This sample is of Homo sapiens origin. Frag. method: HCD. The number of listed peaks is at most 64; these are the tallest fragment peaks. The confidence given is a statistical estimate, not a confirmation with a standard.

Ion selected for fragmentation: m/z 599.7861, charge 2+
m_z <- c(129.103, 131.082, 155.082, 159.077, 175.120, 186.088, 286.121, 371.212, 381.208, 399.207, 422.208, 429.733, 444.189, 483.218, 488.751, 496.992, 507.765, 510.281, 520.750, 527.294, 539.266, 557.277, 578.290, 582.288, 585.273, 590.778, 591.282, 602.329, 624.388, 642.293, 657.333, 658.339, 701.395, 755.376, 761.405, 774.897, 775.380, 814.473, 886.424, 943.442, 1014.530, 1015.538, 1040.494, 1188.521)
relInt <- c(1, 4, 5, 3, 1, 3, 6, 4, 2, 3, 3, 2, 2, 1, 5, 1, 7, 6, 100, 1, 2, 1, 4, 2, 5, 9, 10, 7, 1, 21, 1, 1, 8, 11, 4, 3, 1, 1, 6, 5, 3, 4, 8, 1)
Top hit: GTPGMIGYGM(ox)AK, confident, 99%
PTMs: oxidation on M10; Chemical formula: C51H83N13O16S2; Matched intensity: 75%; From protein: Dihydropteridine reductase (QDPR, P09417); Position in protein: 143-154; Organism: Homo sapiens; Residues the ladder does not order: G1-T2, G9-K12
Assignments: 520.750 (y10^2); 642.293 (y6); 755.376 (y7); 591.282 (parent-H2O^2 isotope); 590.778 (parent-H2O^2); 1040.494 (y10); 286.121 (internal PGM); 886.424 (y8); 943.442 (y9); 488.751 (y10-CH4SO^2); 155.082 (internal PG); 585.273 (y5); 131.082 (a2); 422.208 (y4); 159.077 (b2); 399.207 (internal PGMI); 539.266 (b6-H2O); 444.189 (b5); 129.103 (y1-H2O); 557.277 (b6)